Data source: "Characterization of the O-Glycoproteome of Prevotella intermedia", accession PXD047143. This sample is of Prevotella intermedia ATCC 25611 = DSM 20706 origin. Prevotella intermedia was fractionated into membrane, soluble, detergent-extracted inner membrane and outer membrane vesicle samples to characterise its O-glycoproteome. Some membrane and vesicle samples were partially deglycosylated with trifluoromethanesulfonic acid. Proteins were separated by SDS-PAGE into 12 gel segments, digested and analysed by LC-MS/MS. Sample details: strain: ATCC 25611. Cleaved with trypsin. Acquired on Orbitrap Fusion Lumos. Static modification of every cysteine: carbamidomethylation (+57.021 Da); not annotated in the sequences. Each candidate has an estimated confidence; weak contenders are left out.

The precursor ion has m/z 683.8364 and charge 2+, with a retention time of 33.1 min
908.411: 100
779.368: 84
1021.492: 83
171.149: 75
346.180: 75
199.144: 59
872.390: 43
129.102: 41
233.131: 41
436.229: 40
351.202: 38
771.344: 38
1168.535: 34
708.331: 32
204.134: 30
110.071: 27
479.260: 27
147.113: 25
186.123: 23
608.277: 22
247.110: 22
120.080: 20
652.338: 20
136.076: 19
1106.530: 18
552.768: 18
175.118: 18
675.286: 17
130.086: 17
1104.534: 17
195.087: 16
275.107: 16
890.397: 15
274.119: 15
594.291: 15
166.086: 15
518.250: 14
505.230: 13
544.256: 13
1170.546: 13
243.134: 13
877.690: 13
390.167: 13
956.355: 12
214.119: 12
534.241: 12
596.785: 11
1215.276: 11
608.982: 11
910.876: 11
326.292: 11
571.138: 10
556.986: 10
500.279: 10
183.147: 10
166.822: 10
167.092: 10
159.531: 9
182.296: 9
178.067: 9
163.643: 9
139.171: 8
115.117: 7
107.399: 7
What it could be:
1) VVM[Oxidation]LEANDQFGK (confidence 99%)
Modifications: oxidation on M3
Formula: C59H95N15O20S
Calculated mass: 1365.6599 Da
Mass error: -1.2 ppm
Explained intensity: 57%
Bonds covered: 10 of 11
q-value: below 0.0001
From protein: DNA-directed RNA polymerase subunit alpha (rpoA, A0A2G8I966)
Neutral mass: 1365.658 Da
Residues the ladder does not order: none
Annotation: 147.113 is y(1); 204.134 is y(2); 351.202 is y(3); 479.260 is y(4); 594.291 is y(5); 708.331 is y(6); 779.368 is y(7); 908.411 is y(8); 1021.492 is y(9); 1168.535 is y(10); 199.144 is b(2); 346.180 is b(3); 129.102 is y(1)-H2O; 130.086 is y(1)-NH3; 186.123 is y(2)-H2O; 890.397 is y(8)-H2O; 1104.534 is y(10)-CH4SO; 171.149 is a(2); 243.134 is internal LE; 247.110 is internal VM[Oxidation]; 390.167 is internal M[Oxidation]LE; 120.080 is immonium F
Probably mixed in: DWGHTYGDGFGR, charge 2, m/z 684.29; its peaks: 175.118 is y(1); 436.229 is y(4); 608.277 is y(6); 771.344 is y(7); 872.390 is y(8)